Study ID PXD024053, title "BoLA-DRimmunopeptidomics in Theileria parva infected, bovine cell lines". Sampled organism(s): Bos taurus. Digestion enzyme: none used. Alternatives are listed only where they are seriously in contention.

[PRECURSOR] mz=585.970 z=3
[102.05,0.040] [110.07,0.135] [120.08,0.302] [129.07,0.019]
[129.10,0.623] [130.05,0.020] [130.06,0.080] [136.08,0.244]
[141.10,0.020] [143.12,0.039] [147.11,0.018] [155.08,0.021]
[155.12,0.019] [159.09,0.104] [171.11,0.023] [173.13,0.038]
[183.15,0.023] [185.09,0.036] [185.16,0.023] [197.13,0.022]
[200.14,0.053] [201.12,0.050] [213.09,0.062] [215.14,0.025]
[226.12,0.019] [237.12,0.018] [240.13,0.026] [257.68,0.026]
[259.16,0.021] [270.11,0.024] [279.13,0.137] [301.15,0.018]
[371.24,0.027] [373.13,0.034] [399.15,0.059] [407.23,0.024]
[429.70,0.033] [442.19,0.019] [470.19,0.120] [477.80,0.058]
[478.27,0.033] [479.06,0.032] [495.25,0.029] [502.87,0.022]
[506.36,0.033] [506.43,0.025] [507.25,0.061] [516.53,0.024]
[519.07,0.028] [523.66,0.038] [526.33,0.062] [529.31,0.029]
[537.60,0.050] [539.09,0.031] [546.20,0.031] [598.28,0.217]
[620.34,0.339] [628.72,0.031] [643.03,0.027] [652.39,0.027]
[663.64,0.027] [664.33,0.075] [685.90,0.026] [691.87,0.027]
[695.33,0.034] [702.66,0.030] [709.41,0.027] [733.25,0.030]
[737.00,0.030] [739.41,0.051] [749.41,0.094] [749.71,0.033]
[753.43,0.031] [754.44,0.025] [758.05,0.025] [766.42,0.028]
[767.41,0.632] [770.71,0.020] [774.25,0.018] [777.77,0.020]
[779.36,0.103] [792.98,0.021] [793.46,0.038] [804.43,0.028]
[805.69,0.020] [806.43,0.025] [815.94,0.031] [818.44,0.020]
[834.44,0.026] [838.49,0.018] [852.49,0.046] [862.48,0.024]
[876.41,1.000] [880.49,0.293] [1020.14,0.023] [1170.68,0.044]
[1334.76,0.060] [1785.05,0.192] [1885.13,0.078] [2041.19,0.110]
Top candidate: KSGAYLFLPDGEAKPY
Assignment confidence: high
Next best: none found
Monoisotopic mass: 1754.8879 Da | Intensity explained: 56% | Neutral mass: 1754.888 Da | Order taken from the database: K1-Y5, G11-E12, P15-Y16
Annotated peaks: 279.13 y2; 407.23 y3; 478.27 y4; 664.33 y6; 779.36 y7; 876.41 y8; 495.25 y9++; 507.25 b5; 620.34 b6; 767.41 b7; 880.49 b8; 429.70 y8-H2O++; 862.48 b8-H2O; 739.41 a7; 852.49 a8; 129.07 int. GA; 185.09 int. PD-CO; 200.14 int. AK; 213.09 int. PD; 270.11 int. PDG; 373.13 int. DGEA; 399.15 int. PDGE; 470.19 int. PDGEA; 598.28 int. PDGEAK; 102.05 Imm-E; 120.08 Imm-F; 136.08 Imm-Y